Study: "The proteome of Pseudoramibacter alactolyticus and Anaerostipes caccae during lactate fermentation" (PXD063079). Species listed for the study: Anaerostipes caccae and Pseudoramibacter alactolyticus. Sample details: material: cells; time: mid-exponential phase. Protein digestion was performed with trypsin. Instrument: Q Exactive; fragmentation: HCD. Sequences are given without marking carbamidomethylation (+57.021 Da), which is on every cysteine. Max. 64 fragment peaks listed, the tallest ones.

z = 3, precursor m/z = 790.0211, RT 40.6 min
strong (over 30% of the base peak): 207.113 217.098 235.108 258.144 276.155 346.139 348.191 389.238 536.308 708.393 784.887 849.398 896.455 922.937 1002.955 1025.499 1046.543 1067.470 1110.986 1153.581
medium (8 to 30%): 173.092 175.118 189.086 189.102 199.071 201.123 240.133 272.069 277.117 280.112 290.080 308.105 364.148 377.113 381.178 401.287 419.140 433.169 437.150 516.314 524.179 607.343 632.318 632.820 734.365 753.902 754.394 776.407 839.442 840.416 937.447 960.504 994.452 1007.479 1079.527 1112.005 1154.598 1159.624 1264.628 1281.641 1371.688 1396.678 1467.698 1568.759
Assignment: FSECFETADQKEGMTAFLEK
Confidence: 0.99
Molecular formula: C103H154N24O36S2; Precursor error: +0.7 ppm; Bond coverage: 18 of 19; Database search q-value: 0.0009; Protein match: short-chain-enoyl-CoA hydratase (crt, E6MHW1); Taxon: Pseudoramibacter alactolyticus; Residues whose order the peaks leave open: E19-K20
Matched peaks: 207.11: a2, 235.11: b2, 1025.50: y9, 896.46: y8, 922.94: y16++, 1110.99: y19++, 346.14: b3-H2O, 1002.96: y17++, 217.10: b2-H2O, 784.89: y14++, 389.24: y3, 849.40: y15++, 276.16: y2, 536.31: y4, 1067.47: y18++, 1153.58: y10, 258.14: y2-H2O, 708.39: y6, 1281.64: y11, 607.34: y5, 1568.76: y14, 437.15: internal-ECF, 290.08: internal-EC, 1396.68: y12, 632.82: y11-NH3++, 734.37: y13++, 280.11: internal-CF-CO, 840.42: y15-H2O++, 272.07: internal-EC-H2O, 377.11: internal-SEC, 524.18: b4, 364.15: b3, 277.12: internal-FE, 1467.70: y13, 994.45: y17-NH3++, 1264.63: y11-NH3, 173.09: internal-TA, 1007.48: y9-H2O, 308.11: internal-CF, 839.44: y7, 419.14: internal-ECF-H2O, 632.32: y11-H2O++